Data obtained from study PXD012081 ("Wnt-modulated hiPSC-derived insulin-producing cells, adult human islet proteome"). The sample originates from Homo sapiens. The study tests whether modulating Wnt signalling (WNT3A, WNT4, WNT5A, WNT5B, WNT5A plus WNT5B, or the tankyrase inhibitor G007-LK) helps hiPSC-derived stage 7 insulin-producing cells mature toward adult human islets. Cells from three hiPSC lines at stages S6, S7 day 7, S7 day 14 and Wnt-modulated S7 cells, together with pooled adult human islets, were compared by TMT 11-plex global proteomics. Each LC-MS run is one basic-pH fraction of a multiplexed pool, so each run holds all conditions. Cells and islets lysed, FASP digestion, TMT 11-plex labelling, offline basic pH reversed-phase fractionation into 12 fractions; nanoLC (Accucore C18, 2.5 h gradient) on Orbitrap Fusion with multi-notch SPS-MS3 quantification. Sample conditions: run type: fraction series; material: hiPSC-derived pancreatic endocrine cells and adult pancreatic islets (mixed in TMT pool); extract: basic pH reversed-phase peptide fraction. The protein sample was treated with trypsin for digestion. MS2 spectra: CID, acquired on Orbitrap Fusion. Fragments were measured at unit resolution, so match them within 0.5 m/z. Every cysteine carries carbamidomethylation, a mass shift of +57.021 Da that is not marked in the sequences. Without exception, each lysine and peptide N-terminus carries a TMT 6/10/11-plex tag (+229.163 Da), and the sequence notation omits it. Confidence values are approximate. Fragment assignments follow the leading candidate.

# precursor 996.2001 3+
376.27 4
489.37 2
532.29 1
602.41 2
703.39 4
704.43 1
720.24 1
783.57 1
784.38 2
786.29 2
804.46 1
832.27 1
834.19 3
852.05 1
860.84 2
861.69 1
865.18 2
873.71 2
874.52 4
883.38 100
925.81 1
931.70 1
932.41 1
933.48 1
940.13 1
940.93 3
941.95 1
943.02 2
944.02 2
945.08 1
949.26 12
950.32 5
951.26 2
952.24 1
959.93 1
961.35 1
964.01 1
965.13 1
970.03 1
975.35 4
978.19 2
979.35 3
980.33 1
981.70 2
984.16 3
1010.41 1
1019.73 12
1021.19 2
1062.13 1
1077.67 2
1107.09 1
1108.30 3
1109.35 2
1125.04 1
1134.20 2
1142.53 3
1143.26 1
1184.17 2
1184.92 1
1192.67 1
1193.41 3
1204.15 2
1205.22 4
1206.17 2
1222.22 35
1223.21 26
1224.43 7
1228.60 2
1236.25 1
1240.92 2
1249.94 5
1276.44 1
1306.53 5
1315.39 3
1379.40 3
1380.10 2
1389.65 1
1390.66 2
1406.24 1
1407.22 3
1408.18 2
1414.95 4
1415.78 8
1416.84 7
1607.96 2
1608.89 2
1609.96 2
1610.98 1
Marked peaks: y1 = 376.27, y2 = 489.37, y4 = 703.39, y6 = 979.35, y7 = 1108.30, y11^2 = 883.38, y13^2 = 984.16, y14^2 = 1019.73, y20^2 = 1315.39, b7 = 834.19, b8 = 949.26, b11 = 1222.22, b18^2 = 1142.53, y4 M+1 = 704.43, b8 M+1 = 950.32, y6 M+1 = 980.33, y7 M+1 = 1109.35, b11 M+1 = 1223.21
Assignment: GASSSTNDASDPTTKEFETLIK (confident)
Modifications: only the fixed ones | Explained intensity: 60% | Cleavages seen: 10 of 21 | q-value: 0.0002 | Protein match: Carboxypeptidase D (CPD, O75976) | Precursor neutral mass: 2985.578 Da | Residues the ladder does not order: G1-A2, S3-N7, S10-D11, P12-K15, F17-E18, T19-L20